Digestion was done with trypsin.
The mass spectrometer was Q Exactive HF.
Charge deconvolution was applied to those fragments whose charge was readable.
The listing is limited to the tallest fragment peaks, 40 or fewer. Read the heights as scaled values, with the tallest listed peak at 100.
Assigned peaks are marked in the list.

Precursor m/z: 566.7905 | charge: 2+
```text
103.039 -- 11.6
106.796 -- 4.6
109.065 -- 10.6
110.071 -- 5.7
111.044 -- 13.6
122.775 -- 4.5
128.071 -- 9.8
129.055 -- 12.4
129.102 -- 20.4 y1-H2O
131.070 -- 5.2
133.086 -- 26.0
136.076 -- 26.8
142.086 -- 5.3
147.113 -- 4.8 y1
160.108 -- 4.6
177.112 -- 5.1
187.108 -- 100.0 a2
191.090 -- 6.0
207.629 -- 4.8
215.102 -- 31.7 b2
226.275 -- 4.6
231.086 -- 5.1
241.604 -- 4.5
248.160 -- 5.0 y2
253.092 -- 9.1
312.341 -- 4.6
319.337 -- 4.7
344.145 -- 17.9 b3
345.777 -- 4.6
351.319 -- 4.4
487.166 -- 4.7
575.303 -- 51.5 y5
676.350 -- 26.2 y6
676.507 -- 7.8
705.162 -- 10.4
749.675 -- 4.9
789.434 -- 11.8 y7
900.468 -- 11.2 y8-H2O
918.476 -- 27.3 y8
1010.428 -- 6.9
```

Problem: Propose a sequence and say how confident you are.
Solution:
1) DVELTPTETK, 99%

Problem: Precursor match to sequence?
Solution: The m/z should be 566.7902 in theory, so the error is +0.5 ppm.

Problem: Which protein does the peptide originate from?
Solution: NarL subfamily (slr1909, P73104), residues 150 to 159.

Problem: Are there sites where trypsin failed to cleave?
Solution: Missed sites: 0.

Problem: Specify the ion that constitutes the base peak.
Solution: mz=187.108; ion=a2; description=the first 2 residues (DV), charge 1+, minus CO